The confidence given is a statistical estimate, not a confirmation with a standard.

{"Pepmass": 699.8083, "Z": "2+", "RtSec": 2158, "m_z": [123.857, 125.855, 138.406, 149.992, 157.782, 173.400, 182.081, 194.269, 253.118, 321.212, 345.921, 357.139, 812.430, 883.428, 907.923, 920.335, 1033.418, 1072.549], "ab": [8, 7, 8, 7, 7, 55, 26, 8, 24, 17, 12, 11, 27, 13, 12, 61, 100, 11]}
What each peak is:
mz,ion
182.081,y1
253.118,y2
920.335,b9
1033.418,b10
Match: VGGDEM[+15.9949]DEAIIAY
Confidence: probable, 90%
Modifications: oxidation on M6
Molecular formula: C59H91N13O24S
Calculated mass: 1397.6021 Da
Precursor error: -0.0 ppm
Matched intensity: 51%
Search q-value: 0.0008
From protein: Cell shape-determining protein MreB (mreB1, A0A0D8FY42)
Protein positions: 184-196
Species: Ferrimicrobium acidiphilum
Measured neutral mass: 1397.602 Da

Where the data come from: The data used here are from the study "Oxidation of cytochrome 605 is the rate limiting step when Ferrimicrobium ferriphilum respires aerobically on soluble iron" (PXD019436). The sample under study is from Ferrimicrobium acidiphilum DSM 19497. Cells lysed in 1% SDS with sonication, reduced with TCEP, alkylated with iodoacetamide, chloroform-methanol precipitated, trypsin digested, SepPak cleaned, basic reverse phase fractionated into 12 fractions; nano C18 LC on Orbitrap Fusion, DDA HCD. Conditions of this sample: run type: fraction series; strain: DSM 19497; material: cells; fraction: basic reverse phase fraction 03. Proteolysis was carried out with trypsin. MS instrument: Orbitrap Fusion | fragmentation: HCD.